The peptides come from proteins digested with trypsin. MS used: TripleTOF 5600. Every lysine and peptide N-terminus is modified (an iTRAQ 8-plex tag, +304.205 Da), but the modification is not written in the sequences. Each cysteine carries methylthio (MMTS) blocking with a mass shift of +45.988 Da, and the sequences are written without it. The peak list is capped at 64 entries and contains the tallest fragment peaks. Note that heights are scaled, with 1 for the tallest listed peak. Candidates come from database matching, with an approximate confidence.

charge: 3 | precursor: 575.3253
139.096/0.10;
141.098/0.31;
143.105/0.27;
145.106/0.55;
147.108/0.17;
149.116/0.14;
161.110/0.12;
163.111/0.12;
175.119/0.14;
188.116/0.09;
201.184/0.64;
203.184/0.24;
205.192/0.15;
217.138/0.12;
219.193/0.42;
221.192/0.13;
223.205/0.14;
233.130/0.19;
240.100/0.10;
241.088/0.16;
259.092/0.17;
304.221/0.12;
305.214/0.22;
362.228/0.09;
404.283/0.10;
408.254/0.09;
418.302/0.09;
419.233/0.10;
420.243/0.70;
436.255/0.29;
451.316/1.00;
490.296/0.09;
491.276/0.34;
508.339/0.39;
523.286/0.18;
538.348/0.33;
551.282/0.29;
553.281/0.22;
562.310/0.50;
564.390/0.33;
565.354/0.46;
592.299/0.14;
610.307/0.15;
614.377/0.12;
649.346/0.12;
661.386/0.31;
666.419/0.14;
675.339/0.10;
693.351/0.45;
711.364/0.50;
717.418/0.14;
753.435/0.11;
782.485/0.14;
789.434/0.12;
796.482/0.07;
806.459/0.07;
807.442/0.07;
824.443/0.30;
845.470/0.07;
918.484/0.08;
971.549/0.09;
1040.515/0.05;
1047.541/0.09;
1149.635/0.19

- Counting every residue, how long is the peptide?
  It contains 11 residues.

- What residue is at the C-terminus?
  That is lysine (K).

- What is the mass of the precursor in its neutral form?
  1722.954 Da, which is the difference m/z − 1.00728 multiplied by 3.

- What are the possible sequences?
  MSSTIFSTGGK
Posterior probability: 0.90

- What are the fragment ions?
  451.316 -> y1+, 711.364 -> b4+, 565.354 -> y3+, 693.351 -> b4-H2O+, 508.339 -> y2+, 824.443 -> b5+, 436.255 -> b1+, 305.214 -> whole tag, 523.286 -> b2+, 610.307 -> b3+, 592.299 -> b3-H2O+, 666.419 -> y4+, 753.435 -> y5+, 408.254 -> a1+

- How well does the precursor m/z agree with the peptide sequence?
  We calculate m/z 575.3218, so the error is +6.1 ppm.